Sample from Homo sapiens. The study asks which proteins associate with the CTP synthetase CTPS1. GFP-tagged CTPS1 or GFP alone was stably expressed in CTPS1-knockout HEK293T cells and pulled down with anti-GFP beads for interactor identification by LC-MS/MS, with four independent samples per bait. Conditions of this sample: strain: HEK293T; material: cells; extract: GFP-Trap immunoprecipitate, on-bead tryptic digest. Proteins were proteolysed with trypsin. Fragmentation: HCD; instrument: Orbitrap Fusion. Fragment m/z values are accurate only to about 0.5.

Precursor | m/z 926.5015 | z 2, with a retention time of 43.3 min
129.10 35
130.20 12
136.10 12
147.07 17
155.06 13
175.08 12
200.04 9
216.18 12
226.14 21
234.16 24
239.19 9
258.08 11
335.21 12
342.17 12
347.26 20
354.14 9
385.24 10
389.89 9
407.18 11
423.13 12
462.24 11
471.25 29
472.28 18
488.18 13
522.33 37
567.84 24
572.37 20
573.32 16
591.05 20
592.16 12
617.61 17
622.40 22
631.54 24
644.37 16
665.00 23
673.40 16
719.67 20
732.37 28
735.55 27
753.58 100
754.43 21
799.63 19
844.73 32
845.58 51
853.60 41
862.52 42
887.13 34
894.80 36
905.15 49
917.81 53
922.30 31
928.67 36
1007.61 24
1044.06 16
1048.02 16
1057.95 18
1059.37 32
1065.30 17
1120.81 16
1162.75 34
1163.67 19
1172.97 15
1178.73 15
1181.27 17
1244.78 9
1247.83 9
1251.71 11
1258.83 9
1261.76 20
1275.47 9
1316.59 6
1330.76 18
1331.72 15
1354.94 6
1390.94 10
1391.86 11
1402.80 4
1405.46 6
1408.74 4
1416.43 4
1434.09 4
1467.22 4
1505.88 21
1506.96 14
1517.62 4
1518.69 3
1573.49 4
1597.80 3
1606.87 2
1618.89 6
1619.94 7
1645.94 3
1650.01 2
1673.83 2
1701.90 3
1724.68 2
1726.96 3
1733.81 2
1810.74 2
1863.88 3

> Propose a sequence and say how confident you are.
VREHPLLGPYVEDLSK [0.99]

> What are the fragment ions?
129.10  y1-H2O
136.10  imm. Y
147.07  y1
216.18  y2-H2O
234.16  y2
239.19  b2-NH3
347.26  y3
385.24  b3
462.24  y4
522.33  b4
617.61  y11 2+
631.54  b11 2+
673.40  y6-NH3
732.37  b6
753.58  b13 2+
845.58  b7
853.60  y7
917.81  precursor-H2O 2+
1007.61  y9
1120.81  y10
1162.75  b10
1163.67  b10 13C
1244.78  b11-NH3
1261.76  b11
1330.76  y12
1331.72  y12 13C
1390.94  b12
1391.86  b12 13C
1505.88  b13
1506.96  b13 13C
1618.89  b14
1619.94  b14 13C

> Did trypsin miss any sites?
1, namely after R2.

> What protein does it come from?
Kinesin-like protein KIF1A (KIF1A, Q12756), residues 168 to 183 (shared; other genes: 1).

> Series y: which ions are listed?
y1, y2, y3, y4, y7, y9, y10, y11 and y12.

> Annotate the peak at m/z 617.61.
The m/z 617.61 peak is y11 2+, meaning the last 11 residues (LLGPYVEDLSK), charge 2+.